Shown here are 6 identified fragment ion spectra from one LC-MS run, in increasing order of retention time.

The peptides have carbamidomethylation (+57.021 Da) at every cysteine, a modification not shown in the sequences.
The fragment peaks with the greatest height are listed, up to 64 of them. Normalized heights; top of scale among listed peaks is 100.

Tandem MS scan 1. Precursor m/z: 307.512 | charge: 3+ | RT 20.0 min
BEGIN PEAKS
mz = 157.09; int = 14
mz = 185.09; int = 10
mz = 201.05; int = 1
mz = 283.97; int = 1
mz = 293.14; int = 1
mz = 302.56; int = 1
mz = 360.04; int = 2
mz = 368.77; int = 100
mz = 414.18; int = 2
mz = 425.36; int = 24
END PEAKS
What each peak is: {"y6 2+": 368.77, "y7 2+": 425.36, "b2": 185.09, "a2": 157.09}
Best match: ALDQAFKK
ID confidence: 90%

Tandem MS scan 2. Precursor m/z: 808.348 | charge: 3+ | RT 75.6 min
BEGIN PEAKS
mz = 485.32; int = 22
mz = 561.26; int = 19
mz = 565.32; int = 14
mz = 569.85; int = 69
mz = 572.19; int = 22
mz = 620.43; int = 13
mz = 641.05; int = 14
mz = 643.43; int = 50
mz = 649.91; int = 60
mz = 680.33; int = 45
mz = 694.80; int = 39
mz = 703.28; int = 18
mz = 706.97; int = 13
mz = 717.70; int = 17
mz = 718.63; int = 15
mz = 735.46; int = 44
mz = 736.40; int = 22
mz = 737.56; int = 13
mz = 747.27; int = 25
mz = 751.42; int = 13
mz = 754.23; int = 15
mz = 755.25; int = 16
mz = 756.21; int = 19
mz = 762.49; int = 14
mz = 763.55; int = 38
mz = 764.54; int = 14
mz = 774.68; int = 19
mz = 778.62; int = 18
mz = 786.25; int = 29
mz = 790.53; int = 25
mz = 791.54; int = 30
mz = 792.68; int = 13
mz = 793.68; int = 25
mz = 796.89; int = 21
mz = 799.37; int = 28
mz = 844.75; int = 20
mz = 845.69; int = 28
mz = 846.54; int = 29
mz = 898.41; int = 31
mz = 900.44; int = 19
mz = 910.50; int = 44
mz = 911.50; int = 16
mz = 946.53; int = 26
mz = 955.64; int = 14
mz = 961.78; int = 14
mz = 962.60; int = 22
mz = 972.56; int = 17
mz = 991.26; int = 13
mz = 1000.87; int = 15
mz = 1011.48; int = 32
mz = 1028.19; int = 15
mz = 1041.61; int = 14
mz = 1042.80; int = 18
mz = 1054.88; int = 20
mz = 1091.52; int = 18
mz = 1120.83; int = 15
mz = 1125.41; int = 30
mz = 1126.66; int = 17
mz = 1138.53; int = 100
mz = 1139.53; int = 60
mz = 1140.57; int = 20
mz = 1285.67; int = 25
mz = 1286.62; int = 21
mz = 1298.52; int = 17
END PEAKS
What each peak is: {"y4": 565.32, "y5": 680.33, "y7": 910.50, "y8": 1041.61, "y9": 1138.53, "y9 2+": 569.85, "y10": 1298.52, "y10 2+": 649.91, "y11 2+": 706.97, "y12 2+": 763.55, "y13 2+": 844.75, "b7": 735.46, "b8": 898.41, "b9": 1011.48, "b11": 1285.67, "b11 2+": 643.43, "b10 or b19 2+": 1125.41, "b7 isotope": 736.40, "y7 isotope": 911.50, "y9 isotope": 1139.53, "b11 isotope": 1286.62}
Best match: YDKGEAAYLNCPMTEDEFNR
ID confidence: 90%

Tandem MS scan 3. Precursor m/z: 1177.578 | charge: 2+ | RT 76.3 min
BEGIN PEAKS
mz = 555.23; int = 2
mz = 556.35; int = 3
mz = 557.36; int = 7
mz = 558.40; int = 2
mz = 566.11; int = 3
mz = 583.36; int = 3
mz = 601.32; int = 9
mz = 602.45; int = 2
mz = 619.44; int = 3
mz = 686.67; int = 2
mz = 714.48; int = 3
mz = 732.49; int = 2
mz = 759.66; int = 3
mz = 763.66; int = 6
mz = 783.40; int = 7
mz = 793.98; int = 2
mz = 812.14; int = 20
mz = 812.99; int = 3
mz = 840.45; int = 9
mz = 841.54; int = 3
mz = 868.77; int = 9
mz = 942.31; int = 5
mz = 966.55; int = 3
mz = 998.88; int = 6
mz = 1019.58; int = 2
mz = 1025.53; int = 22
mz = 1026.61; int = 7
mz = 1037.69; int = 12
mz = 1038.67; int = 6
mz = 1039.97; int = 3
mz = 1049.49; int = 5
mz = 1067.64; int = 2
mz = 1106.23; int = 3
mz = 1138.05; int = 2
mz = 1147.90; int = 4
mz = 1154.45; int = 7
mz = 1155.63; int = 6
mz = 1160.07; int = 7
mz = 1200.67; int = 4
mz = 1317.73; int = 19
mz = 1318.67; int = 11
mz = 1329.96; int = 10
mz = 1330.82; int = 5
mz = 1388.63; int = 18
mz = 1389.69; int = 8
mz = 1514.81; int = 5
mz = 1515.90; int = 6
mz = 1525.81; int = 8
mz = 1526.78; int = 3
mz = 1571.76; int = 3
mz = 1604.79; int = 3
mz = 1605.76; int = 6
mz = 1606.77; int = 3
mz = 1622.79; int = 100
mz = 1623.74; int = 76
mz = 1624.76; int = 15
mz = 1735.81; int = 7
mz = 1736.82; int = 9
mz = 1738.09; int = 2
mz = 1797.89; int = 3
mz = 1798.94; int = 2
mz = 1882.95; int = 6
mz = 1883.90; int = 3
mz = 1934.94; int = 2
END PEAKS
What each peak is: {"y5": 557.36, "y7": 783.40, "y8": 840.45, "y10": 1025.53, "y11": 1154.45, "y12": 1317.73, "y13": 1388.63, "y14": 1525.81, "y15": 1622.79, "y15 2+": 812.14, "y16": 1735.81, "y16 2+": 868.77, "y17": 1882.95, "b6": 619.44, "b7": 732.49, "b9": 966.55, "b10": 1037.69, "b11": 1200.67, "b12": 1329.96, "b14": 1514.81, "b15": 1571.76, "b17": 1797.89, "b18": 1934.94, "y15-H2O": 1604.79, "y15-NH3": 1605.76, "b6-H2O": 601.32, "b7-H2O": 714.48, "b10-H2O": 1019.58, "y5 isotope": 558.40, "b6-H2O isotope": 602.45, "y8 isotope": 841.54, "y10 isotope": 1026.61, "b10 isotope": 1038.67, "y11 isotope": 1155.63, "y12 isotope": 1318.67, "b12 isotope": 1330.82, "y13 isotope": 1389.69, "y14 isotope": 1526.78, "y15-NH3 isotope": 1606.77, "y15 isotope": 1623.74, "y16 isotope": 1736.82, "b17 isotope": 1798.94, "y17 isotope": 1883.90}
Best match: SGLTLFLPHAYEGQGPEHSSAR
ID confidence: 99%

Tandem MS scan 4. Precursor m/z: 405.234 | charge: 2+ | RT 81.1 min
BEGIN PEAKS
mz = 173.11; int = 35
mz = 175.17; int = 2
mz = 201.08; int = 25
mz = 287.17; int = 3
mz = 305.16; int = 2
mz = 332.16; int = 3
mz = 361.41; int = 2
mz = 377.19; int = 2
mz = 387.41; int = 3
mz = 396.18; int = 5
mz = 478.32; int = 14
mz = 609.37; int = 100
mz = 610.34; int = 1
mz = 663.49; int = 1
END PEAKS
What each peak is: {"y4": 478.32, "y5": 609.37, "b2": 201.08, "b3": 332.16, "a2": 173.11, "prec-H2O 2+": 396.18, "y5 isotope": 610.34}
Best match: SLMAFLK
ID confidence: 99%

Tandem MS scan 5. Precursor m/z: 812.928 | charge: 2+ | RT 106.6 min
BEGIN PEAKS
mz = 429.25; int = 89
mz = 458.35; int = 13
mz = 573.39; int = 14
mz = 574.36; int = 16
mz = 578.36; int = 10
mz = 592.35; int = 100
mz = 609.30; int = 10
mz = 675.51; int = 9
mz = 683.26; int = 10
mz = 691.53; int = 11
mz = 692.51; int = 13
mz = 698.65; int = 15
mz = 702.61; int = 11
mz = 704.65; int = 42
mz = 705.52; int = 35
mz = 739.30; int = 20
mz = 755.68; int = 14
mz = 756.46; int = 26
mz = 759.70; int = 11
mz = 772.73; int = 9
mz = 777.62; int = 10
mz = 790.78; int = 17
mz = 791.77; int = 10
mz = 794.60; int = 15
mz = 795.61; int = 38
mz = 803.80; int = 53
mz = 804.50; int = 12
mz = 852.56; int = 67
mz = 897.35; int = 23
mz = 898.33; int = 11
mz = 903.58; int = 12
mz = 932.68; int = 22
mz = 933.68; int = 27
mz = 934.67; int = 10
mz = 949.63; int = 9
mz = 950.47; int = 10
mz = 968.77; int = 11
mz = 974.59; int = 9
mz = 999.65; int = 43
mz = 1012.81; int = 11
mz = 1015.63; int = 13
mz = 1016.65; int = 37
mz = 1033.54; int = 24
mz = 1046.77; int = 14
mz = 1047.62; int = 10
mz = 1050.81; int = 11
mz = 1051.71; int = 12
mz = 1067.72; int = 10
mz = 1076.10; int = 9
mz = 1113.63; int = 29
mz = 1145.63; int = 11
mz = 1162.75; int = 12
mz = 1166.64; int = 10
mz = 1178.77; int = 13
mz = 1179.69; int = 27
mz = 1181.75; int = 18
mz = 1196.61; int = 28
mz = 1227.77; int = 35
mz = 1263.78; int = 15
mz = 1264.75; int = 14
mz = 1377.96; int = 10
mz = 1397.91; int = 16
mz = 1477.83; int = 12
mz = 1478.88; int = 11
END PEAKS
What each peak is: {"y4": 429.25, "y5": 592.35, "y7": 852.56, "y8": 999.65, "y9": 1113.63, "y10": 1227.77, "y12": 1397.91, "b9": 1033.54, "b10": 1196.61, "y5-H2O": 574.36, "b6-NH3": 609.30, "b8-NH3": 903.58, "b9-H2O": 1015.63, "b9-NH3": 1016.65, "b10-H2O": 1178.77, "b10-NH3": 1179.69, "b7-NH3 or y13 2+": 756.46, "prec-H2O 2+": 803.80}
Best match: LNGLNNFFIYPGQK
ID confidence: 99%

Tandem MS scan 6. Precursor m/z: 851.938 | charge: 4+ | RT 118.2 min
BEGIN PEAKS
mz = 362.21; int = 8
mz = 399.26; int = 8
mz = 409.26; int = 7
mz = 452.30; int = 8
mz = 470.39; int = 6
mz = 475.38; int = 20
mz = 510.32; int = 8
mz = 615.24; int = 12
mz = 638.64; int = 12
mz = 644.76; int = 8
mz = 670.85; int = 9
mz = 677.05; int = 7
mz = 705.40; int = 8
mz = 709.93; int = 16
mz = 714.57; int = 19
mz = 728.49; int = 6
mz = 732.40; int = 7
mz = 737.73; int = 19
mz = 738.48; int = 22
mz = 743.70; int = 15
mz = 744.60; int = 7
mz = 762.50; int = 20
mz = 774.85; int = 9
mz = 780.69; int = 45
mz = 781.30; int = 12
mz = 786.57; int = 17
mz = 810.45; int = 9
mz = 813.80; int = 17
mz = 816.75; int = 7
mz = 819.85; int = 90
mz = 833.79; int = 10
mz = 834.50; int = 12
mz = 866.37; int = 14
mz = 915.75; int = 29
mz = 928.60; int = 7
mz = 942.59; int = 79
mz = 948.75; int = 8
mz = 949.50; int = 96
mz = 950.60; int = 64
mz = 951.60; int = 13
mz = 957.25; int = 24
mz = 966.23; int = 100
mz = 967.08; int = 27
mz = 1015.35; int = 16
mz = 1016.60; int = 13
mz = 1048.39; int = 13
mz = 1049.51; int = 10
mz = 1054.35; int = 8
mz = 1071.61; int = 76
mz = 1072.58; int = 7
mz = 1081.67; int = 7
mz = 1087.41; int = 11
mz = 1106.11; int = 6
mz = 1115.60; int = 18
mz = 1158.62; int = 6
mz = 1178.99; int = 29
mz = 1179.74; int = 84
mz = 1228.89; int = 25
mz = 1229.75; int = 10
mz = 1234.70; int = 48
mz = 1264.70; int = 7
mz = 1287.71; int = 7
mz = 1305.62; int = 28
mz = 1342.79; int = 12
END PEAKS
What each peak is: {"y4": 510.32, "y6": 737.73, "y8": 949.50, "y11": 1264.70, "b17 2+": 866.37, "b18 2+": 915.75, "b19 3+": 644.76, "b20 3+": 677.05, "b24 2+": 1228.89, "b24 3+": 819.85, "b19-H2O 2+": 957.25, "b8 or b24-H2O 3+": 813.80, "b19 2+ or b28 3+": 966.23, "y8 isotope": 950.60}
Best match: SATSELSHIVHAPLTGEVTPLSEVPDQVFSEK
ID confidence: 90%

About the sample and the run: Organism of origin: Staphylococcus aureus subsp. aureus str. Newman. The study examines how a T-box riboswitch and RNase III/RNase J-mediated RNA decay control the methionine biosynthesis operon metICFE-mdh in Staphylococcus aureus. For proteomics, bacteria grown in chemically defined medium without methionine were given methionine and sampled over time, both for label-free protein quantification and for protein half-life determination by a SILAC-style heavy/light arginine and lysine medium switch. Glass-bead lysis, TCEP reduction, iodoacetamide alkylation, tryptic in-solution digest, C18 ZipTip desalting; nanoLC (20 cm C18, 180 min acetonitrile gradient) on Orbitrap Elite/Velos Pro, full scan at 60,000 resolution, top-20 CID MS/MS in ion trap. Recorded for this sample: strain: Newman; material: cells; medium: chemically defined medium without methionine; treatment: methionine addition after methionine deprivation; dose: 10 mM methionine; time: 240 min after methionine addition; method: Orbitrap Elite, label-free. enzyme=trypsin. Tandem mass spectra were obtained by CID. Expect fragment mass errors of up to 0.5 m/z.